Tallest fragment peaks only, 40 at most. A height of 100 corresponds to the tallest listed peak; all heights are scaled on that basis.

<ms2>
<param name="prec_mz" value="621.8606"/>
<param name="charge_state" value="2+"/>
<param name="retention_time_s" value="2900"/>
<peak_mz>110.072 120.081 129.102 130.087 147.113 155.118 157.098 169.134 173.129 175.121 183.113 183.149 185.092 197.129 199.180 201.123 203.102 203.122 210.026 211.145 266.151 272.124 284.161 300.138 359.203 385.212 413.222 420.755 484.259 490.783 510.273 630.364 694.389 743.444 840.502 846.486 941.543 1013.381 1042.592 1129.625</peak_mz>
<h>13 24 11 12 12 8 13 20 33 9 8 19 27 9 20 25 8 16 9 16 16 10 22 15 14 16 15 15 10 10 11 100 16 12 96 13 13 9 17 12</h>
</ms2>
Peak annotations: y1-H2O+ = 129.102, y1-NH3+ = 130.087, y1+ = 147.113, a2+ = 173.129, b2-H2O+ = 183.113, int. PL-CO = 183.149, int. TT-H2O = 185.092, b2+ = 201.123, int. TT = 203.102, int. PL = 211.145, b3-H2O+ = 284.161, int. PMA = 300.138, b4-H2O+ = 385.212, int. LPMA = 413.222, y8++ = 420.755, int. PMALA = 484.259, int. PLPMA = 510.273, y6+ = 630.364, y7+ = 743.444, y8+ = 840.502, y9+ = 941.543, y10+ = 1042.592, y11+ = 1129.625
Call: ISTTPLPMALAK (confidence 99%)
Modifications: none
Formula: C56H99N13O16S
Theoretical neutral mass: 1241.7053 Da
Precursor error: +1.0 ppm
Explained intensity: 70%
Order not fixed by the main ion series: P7-A11

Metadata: Peptides were produced with trypsin as the protease. The instrument in this experiment was Q Exactive; ions were fragmented by HCD.